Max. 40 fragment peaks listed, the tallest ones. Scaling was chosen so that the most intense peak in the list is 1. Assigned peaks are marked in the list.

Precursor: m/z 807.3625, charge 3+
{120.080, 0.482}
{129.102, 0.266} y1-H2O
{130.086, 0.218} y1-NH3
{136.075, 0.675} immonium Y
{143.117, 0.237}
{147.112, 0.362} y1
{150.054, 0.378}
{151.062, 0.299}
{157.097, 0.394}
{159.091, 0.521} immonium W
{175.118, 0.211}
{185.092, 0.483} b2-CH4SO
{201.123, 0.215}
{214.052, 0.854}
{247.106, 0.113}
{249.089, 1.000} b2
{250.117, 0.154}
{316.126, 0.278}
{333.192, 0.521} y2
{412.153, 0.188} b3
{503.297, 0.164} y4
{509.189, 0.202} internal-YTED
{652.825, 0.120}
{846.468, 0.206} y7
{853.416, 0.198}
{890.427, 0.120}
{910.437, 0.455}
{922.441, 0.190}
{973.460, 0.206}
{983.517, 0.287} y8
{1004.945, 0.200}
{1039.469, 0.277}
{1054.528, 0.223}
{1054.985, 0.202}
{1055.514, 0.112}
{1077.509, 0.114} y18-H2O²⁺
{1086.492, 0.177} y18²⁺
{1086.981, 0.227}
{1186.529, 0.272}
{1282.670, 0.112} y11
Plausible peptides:
* TM(+15.99)YTEDYM(+15.99)ADLAHETLGLWK (0.90)
Mods: oxidation on M2 and oxidation on M8
Formula: C107H158N24O36S2
Calculated monoisotopic mass: 2419.0712 Da
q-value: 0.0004
From protein: Putative bifunctional amine oxidase DDB_G0291301 (DDB_G0291301, Q54EW2)
Taxon: Dictyostelium discoideum
Residues whose order the peaks leave open: T1-M2, T4-A9, D10-A12, E14-L16, G17-L18

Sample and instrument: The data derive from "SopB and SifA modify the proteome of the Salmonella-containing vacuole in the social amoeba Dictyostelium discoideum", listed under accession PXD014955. Species in the dataset: Dictyostelium discoideum and Salmonella enterica subsp. enterica serovar Typhimurium str. 14028S. The sample: fraction: gel slice 3. Protein cleavage by trypsin. The instrument was Q Exactive, and the fragmentation method was HCD.